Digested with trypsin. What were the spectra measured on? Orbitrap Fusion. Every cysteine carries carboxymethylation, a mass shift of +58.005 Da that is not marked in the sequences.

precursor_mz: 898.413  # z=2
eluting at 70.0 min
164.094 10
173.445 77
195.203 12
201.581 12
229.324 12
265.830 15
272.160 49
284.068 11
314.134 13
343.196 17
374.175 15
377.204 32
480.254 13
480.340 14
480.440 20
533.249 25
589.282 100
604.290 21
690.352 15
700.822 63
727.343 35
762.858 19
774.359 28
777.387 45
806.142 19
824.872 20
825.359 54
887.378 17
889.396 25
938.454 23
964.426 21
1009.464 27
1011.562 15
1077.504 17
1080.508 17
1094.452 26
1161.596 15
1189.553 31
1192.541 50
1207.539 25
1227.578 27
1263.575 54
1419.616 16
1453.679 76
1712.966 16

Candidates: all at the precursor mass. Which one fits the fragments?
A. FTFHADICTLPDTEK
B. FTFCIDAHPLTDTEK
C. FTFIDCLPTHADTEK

Option A. How many b and y ions match? 15 for A, 6 for B and 6 for C.

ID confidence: high
Peak assignments:
314.13 → internal PDT
377.20 → y3
533.25 → b4
589.28 → y5
604.29 → b5
700.82 → y12++
774.36 → y13++
824.87 → y14++
825.36 → b14++
889.40 → p-H2O++
964.43 → y8
1077.50 → y9
1094.45 → b9
1189.55 → b10-H2O
1192.54 → y10
1207.54 → b10
1263.58 → y11
1419.62 → b12